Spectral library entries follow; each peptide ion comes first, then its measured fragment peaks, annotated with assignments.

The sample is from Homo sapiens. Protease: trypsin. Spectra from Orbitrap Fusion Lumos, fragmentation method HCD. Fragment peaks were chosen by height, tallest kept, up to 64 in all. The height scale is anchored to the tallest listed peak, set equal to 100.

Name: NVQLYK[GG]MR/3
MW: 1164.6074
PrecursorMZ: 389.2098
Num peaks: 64
110.071 9
115.050 18
120.080 24
127.086 21
128.070 8
129.065 10
129.102 45
130.086 7
133.060 8
136.075 87 imm Y
141.102 43
143.117 13
145.097 14
147.113 9
152.070 8
158.092 8 y1-NH3
169.097 29
173.127 9
175.118 55 y1
178.212 27
178.230 7
186.123 100 a2
196.144 19
197.092 10 b2-NH3
197.128 24
199.179 8
214.118 25 b2
214.155 15
224.139 16
225.123 8
228.135 12
238.119 14
246.142 18
249.160 12
256.129 11
306.159 98 y2
308.124 22
327.674 21
342.178 16 b3
351.201 10
410.728 8
411.221 14
431.223 8
434.253 11
439.242 8
439.735 11
467.752 21
474.259 8
491.277 34
533.851 9
548.297 60 y3
562.356 10
590.867 23
597.322 13
654.339 26
710.403 16
711.362 82 y4
721.346 27
728.429 13
767.422 11
821.440 11
824.444 23 y5
834.429 41
839.454 9
Probability correct: 99%

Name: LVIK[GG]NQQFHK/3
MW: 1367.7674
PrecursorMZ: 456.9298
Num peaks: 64
120.080 6 imm F
129.102 11 y1-H2O
130.086 9 y1-NH3
136.075 9
141.102 5
147.112 10 y1
156.077 4
178.215 19
185.165 100 a2
213.160 29 b2
214.118 4
243.146 5
253.130 4
266.161 12 y2-H2O
271.140 29
284.172 22 y2
285.135 9 int(FH)
356.231 5 int(IK[GG])
371.164 4
431.242 14 y3
465.254 6
470.271 4 int(IK[GG]N)
485.253 10
492.778 7
493.766 16
506.777 6
513.276 4
513.765 8 y7-NH3 2+
517.620 4
518.234 4 int(NQQF)
521.798 7
522.277 26 y7 2+
527.283 5
538.778 5
541.298 7
542.278 7 y4-NH3
550.308 10
559.301 7 y4
570.307 8 y8-NH3 2+
571.329 4
578.818 29 y8 2+
599.838 5
600.341 5
628.349 5 y9 2+
651.328 4
652.323 6
655.300 5
666.256 4
669.347 5
670.340 9 y5-NH3
687.360 7 y5
766.370 5
783.394 8
784.381 17 y6-NH3
801.405 55 y6
897.449 5
898.437 5
915.452 4
987.519 4
1010.516 4
1026.519 9 y7-NH3
1028.524 4
1043.547 22 y7
1054.514 4
Probability correct: 99%

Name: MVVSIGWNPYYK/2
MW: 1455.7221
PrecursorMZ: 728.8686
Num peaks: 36
129.102 11 y1-H2O
136.075 7 imm Y
136.420 6
147.113 11 y1
154.353 6
158.100 8
159.091 8 imm W
166.087 9
178.207 76
178.227 61
183.268 7
184.206 7
187.108 10 int(VS)
203.121 100 a2
231.116 82 b2
310.174 12 y2
330.187 12 b3
386.663 9
399.208 25 b4-H2O
446.249 9
486.302 18
570.292 79 y4
597.762 9
684.333 15 y5
708.434 18
769.432 9
816.397 9
817.395 9
870.401 13 y6
927.437 85 y7
1040.528 27 y8
1041.516 21
1067.008 10
1127.552 67 y9
1226.617 47 y10
1455.754 12
Probability correct: 99%